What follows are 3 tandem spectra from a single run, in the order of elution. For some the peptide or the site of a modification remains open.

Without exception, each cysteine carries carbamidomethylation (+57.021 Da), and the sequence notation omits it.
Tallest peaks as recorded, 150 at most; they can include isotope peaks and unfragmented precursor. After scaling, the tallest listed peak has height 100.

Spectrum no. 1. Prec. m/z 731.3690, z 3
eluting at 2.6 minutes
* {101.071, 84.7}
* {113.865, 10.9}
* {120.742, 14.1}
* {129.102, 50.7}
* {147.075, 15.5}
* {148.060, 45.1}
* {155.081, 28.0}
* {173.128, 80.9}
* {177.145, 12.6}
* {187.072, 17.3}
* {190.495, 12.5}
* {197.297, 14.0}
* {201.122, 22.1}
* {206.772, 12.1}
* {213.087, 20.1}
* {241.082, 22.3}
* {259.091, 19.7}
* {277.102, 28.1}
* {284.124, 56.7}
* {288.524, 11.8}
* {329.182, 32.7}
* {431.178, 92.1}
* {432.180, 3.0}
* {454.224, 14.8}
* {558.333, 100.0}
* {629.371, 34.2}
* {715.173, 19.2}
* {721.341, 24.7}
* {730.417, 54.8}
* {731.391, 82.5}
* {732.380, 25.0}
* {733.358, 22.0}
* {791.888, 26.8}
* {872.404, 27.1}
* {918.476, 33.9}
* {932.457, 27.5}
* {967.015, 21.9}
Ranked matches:
1) SLQMGTNKGASQAGMTAPGTKR | weak, 60%
Observed mass: 2191.085 Da
Fragment matches:
558.333  y5
629.371  y6
918.476  y9
932.457  y19^2
201.122  b2
329.182  b3
173.128  a2
101.071  imm Q

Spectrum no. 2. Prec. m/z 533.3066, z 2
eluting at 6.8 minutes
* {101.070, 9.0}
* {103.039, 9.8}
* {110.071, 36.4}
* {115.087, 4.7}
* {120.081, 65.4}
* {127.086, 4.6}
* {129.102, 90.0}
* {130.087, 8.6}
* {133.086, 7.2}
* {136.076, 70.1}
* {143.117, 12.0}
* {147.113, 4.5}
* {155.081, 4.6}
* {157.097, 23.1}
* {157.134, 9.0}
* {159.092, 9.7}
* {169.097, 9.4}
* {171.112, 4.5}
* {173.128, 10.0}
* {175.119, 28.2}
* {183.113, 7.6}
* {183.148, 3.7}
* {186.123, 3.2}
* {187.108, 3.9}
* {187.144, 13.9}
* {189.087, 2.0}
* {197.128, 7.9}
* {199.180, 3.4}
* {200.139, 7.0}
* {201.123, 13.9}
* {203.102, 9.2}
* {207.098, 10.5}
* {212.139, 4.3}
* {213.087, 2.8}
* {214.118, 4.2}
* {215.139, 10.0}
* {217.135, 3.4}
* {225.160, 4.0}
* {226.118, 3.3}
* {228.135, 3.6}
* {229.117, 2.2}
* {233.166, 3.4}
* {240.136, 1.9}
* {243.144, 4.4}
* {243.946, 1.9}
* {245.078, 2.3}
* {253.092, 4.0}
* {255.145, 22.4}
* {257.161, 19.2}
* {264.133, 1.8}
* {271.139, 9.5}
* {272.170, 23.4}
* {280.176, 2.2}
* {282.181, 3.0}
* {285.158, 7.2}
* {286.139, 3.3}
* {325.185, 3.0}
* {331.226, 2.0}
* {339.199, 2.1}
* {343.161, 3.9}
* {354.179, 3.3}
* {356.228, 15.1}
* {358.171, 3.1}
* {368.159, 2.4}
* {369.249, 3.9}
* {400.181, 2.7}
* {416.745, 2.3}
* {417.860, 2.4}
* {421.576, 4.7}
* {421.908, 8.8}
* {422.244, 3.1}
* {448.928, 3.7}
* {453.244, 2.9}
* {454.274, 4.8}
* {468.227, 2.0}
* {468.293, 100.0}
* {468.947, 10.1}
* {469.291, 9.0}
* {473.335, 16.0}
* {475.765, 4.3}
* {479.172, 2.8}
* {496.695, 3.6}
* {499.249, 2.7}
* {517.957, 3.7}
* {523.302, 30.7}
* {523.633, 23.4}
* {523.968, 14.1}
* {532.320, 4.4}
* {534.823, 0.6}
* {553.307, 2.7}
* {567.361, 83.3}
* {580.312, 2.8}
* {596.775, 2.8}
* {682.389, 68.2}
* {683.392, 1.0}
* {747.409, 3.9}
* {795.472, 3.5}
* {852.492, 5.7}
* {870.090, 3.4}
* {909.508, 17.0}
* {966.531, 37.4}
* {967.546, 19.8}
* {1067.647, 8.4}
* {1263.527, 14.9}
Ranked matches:
1) VGGGIDVPVPR | very strong, 99%
Modified residues: none
Formula: C47H80N14O14
Monoisotopic mass: 1064.5978 Da
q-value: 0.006
Protein's organism: Mus musculus
Observed mass: 1064.599 Da
Fragment matches:
175.119  y1
272.170  y2
468.293  y4
567.361  y5
682.389  y6
795.472  y7
852.492  y8
909.508  y9
966.531  y10
157.097  b2
214.118  b3
271.139  b4
499.249  b6
255.145  y2-NH3
580.312  b7-H2O
129.102  a2
186.123  a3
243.144  a4
143.117  internal-GI-CO
171.112  internal-GI
197.128  internal-VP
201.123  internal-ID-CO
228.135  internal-GGI
229.117  internal-ID
285.158  internal-GGGI
286.139  internal-GID
343.161  internal-GGID
469.291  y4+i
683.392  y6+i

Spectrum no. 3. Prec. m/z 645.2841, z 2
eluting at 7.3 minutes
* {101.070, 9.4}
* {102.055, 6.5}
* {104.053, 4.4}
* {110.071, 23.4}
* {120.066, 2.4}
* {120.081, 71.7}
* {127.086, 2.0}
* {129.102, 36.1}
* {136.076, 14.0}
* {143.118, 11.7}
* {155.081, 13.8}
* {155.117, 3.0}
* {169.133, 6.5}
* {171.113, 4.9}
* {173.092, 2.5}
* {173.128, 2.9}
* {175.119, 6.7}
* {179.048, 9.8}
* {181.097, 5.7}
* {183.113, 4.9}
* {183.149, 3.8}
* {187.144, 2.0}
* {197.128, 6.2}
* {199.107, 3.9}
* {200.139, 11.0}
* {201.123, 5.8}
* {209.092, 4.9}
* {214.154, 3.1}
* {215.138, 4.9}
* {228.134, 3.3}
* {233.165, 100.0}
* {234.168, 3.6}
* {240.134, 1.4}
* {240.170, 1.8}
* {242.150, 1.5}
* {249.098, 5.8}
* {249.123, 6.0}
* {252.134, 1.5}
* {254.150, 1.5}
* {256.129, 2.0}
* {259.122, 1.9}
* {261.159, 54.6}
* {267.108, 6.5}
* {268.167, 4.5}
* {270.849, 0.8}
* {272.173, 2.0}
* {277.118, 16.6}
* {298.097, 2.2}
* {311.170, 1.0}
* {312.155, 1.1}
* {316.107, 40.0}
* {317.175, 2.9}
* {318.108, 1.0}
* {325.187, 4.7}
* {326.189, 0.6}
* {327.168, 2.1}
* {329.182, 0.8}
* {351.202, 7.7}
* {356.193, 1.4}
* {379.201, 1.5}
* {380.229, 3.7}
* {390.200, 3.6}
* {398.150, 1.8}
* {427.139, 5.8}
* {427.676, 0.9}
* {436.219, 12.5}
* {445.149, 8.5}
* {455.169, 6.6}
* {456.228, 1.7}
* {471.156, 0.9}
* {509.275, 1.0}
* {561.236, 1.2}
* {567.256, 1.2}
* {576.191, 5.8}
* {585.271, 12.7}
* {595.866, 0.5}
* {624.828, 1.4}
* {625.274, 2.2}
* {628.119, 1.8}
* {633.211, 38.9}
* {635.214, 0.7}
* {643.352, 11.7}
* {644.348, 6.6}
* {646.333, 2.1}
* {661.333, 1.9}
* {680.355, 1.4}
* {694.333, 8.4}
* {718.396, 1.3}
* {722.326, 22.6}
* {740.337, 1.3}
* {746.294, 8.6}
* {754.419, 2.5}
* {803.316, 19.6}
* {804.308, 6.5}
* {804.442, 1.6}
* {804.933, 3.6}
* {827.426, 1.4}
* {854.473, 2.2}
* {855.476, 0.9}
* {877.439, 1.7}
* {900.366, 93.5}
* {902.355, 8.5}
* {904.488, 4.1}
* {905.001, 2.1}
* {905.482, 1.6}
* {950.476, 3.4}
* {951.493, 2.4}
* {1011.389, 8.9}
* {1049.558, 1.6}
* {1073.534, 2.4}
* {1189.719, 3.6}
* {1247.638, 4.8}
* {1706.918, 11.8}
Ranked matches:
1) IFEPGLGMEHC | very strong, 99%
Modified residues: only the fixed ones
Formula: C56H84N14O17S2
Monoisotopic mass: 1288.5580 Da
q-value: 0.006
Protein's organism: Mus musculus
Observed mass: 1288.554 Da
Fragment matches:
179.048  y1
316.107  y2
445.149  y3
576.191  y4
633.211  y5
746.294  y6
803.316  y7
900.366  y8
261.159  b2
390.200  b3
298.097  y2-H2O
427.139  y3-H2O
233.165  a2
127.086  internal-PG-CO
143.118  internal-GL-CO
155.081  internal-PG
171.113  internal-GL
228.134  internal-GLG
249.098  internal-EH-H2O
249.123  internal-FE-CO
267.108  internal-EH
268.167  internal-PGL
277.118  internal-FE
318.108  internal-GME
325.187  internal-PGLG
398.150  internal-MEH
455.169  internal-GMEH
456.228  internal-PGLGM
585.271  internal-PGLGME
102.055  imm E
104.053  imm M
110.071  imm H
120.081  imm F
234.168  a2+i
326.189  internal-PGLG+i

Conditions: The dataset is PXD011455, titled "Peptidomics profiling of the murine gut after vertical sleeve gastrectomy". Sample organism: Mus musculus. The study asks whether raised plasma GLP-1 and PYY after bariatric surgery come from changes in gut hormone production. Peptides were profiled in stomach, intestinal regions and pancreas of mice after vertical sleeve gastrectomy or sham surgery. Sample details: extract: 80% acetonitrile supernatant, HLB solid phase extraction, reduced and alkylated peptides. Protease treatment was omitted before the peptides were measured. Recorded on Q Exactive.